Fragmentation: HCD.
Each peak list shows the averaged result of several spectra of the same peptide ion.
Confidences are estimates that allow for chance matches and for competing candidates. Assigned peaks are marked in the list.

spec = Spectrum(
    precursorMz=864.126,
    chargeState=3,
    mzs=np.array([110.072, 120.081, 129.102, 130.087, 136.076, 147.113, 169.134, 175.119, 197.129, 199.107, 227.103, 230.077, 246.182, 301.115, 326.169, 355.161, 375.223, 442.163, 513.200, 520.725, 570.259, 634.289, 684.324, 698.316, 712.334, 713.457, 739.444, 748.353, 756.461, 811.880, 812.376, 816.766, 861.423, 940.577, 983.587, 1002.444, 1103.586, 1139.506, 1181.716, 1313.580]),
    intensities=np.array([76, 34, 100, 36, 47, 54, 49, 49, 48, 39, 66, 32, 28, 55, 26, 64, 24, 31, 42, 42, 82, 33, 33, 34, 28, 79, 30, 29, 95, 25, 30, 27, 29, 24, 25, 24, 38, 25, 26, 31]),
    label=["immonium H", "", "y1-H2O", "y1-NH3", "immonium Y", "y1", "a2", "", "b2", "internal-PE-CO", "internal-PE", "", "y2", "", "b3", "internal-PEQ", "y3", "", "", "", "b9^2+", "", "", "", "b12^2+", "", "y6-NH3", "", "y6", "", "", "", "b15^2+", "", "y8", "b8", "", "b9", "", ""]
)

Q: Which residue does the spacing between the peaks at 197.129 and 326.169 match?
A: Subtraction gives 129.040, which matches the residue mass of glutamate (E) (129.043).

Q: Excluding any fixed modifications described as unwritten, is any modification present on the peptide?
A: Yes, this peptide carries carbamylation on K19.

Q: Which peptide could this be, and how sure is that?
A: {"VPEQYQQEHVQGAINIPLK(carb)EVK": "99%"}

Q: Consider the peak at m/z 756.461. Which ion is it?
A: At m/z 756.461: y6, corresponding to the last 6 residues (PLKEVK), charge 1+.

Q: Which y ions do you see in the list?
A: y1, y2, y3, y6 and y8.

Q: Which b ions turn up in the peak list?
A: b2, b3, b8, b9, b12 and b15.

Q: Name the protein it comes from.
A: Thiosulfate sulfurtransferase PspE (pspE, P23857), residues 28 to 49.